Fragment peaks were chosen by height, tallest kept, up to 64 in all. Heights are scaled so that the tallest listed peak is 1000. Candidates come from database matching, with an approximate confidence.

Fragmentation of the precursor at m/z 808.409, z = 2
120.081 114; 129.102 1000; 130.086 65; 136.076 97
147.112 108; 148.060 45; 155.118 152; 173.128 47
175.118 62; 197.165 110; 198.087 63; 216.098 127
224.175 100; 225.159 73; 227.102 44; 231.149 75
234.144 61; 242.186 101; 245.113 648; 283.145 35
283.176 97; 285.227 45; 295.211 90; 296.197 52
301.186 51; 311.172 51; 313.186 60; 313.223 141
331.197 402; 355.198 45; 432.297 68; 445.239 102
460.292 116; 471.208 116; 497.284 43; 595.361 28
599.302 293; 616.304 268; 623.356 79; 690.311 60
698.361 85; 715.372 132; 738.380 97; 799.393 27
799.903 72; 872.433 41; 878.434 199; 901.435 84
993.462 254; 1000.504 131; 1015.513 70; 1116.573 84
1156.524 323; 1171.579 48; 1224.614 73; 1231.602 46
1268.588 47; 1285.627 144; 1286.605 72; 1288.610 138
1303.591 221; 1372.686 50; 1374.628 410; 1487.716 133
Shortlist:
* KLAFYDYVGNNPSK, probability 99%
Calculated monoisotopic mass: 1614.8042 Da | Bonds covered: 12 of 13 | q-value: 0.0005 | Measured neutral mass: 1614.803 Da | Stretches of unproven order: G9-N10
Explained peaks:
ion	m/z
immonium F	120.081
y1-H2O	129.102
y1-NH3	130.086
immonium Y	136.076
y1	147.112
b2-H2O	224.175
b2-NH3	225.159
y2	234.144
b2	242.186
a3	285.227
b3-H2O	295.211
b3-NH3	296.197
y3-H2O	313.186
b3	313.223
y3	331.197
a4	432.297
y4	445.239
b4	460.292
a5	595.361
y6	616.304
b5	623.356
y7	715.372
b6	738.380
y8	878.434
b7	901.435
y9	993.462
b8	1000.504
y10	1156.524
b10	1171.579
b11-NH3	1268.588
b11	1285.627
y11	1303.591
y12	1374.628
y13	1487.716

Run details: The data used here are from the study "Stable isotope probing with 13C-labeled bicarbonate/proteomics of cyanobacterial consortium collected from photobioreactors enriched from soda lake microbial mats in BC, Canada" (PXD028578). The sample material stems from Phormidium sp. OSCR. Conditions of this sample: material: cell pellet; treatment: 13C-bicarbonate (2% 13C); setting: stirred photobioreactor, 16:8 h light:dark. The enzyme used for digestion was trypsin. Instrument: Q Exactive; fragmentation: HCD.